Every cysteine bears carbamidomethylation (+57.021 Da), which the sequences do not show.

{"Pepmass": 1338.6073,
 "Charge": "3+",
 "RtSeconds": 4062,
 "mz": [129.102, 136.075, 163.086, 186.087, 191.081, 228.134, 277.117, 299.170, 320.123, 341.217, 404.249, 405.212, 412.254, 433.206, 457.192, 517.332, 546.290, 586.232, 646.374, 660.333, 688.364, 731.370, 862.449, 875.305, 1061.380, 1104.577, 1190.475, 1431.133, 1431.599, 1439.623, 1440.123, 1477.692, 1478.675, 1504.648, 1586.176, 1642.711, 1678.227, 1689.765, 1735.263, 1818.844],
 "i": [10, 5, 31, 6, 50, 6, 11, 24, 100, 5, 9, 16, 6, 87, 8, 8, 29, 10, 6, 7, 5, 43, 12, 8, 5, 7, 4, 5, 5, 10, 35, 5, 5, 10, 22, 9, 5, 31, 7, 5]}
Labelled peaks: 404.249 [y3]; 517.332 [y4]; 646.374 [y5]; 862.449 [y7]; 1104.577 [y9]; 1477.692 [y12]; 1689.765 [y14]; 1439.623 [y23++]; 191.081 [b1]; 320.123 [b2]; 433.206 [b3]; 546.290 [b4]; 660.333 [b5]; 731.370 [b6]; 129.102 [y1-H2O]; 163.086 [a1]; 405.212 [a3]; 186.087 [internal NA]; 228.134 [internal IN]; 299.170 [internal INA]; 341.217 [internal IIN]; 412.254 [internal IINA]; 457.192 [internal EPTE]; 586.232 [internal PTEEE]; 136.075 [immonium Y]
Putative peptide: (carb)-FEIINAIYEPTEEECEWKPDEEDEISEELKEK [90%]
Modifications: carbamylation on the N-terminus
Chemical formula: C175H261N39O67S
Mass error: +1.6 ppm
Bond coverage: 14 of 31
Protein match: Nucleosome assembly protein 1-like 1 (NAP1L1, P55209)
Location: 118-149
Taxon: Homo sapiens

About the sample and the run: The sample is from Homo sapiens. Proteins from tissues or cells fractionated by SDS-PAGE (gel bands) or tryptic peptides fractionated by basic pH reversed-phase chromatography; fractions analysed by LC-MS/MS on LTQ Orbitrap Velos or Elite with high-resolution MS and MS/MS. Experimental condition: clinical group: histologically normal; time: fetal; material: testis; extract: basic reversed-phase peptide fractionation; method: basic reversed-phase fractionation, LTQ Orbitrap Elite; fraction: 14. The peptides result from digestion with trypsin. Peptide fragmentation: HCD.